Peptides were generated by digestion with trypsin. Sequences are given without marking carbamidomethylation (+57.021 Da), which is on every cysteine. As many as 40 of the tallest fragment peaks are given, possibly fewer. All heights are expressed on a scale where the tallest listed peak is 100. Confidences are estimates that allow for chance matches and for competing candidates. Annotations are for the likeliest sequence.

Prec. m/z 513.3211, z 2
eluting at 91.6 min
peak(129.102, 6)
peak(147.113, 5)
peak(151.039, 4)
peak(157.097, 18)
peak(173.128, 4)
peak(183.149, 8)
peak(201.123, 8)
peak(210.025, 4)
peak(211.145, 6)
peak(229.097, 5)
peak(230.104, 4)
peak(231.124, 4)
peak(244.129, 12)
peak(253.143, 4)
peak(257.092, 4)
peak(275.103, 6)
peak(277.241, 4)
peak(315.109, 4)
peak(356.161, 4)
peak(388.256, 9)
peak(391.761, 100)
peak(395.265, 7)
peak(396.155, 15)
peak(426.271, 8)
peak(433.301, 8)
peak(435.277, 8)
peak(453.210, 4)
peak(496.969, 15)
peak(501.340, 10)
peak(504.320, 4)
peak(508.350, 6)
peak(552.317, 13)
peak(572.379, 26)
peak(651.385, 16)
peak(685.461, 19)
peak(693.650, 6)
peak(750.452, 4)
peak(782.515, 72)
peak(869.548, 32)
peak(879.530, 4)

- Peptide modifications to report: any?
  Yes, it bears carbamylation on the N-terminus.

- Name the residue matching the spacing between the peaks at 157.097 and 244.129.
  A gap of 87.032 fits serine (S), residue mass 87.032.

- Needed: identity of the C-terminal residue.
  Lysine, written K.

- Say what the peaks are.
  a1 (129.102), y1 (147.113), b1 (157.097), internal-PL-CO (183.149), internal-PL (211.145), b2 (244.129), y3 (388.256), y7^2+ (391.761), internal-PLAL (395.265), y8-H2O^2+ (426.271), y8^2+ (435.277), y4 (501.340), p-H2O^2+ (504.320), internal-PLALI (508.350), y5 (572.379), y6 (685.461), y7 (782.515), y8 (869.548), b8 (879.530)

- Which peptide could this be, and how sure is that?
  1. [+43.0058]-LSPLALIQK [strong, 85%]
2. other [very weak, 15%]